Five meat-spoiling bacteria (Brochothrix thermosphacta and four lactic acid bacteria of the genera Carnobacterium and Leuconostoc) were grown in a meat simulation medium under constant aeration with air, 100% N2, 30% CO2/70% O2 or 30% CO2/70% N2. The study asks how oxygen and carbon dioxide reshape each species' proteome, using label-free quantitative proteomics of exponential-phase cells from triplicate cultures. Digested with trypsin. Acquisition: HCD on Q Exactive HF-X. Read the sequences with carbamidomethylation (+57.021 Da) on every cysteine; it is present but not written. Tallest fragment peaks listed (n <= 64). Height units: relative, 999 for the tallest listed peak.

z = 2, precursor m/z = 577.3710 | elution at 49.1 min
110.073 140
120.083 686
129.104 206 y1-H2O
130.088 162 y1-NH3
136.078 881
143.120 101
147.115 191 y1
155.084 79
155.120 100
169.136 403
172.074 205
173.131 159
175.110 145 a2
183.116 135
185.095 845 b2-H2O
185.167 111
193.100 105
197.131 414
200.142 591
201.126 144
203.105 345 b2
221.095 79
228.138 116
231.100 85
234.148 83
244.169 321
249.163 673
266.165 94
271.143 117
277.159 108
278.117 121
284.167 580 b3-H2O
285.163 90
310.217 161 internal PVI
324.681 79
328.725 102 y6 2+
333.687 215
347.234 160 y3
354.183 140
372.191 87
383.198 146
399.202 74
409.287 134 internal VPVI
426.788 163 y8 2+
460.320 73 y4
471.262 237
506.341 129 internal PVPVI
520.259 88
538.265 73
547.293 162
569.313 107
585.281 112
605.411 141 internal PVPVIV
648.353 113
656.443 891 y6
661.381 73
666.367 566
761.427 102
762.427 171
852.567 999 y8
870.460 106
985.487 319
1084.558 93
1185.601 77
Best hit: TTVPVPVIVTK
Confidence: secure
Not ruled out: none
Calculated monoisotopic mass: 1152.7118 Da; Explained intensity: 37%; Cleavages seen: 6 of 10; Precursor neutral mass: 1152.727 Da; Termini: one end was not made by the enzyme; Stretches of unproven order: P4-V5, P6-V7, V9-T10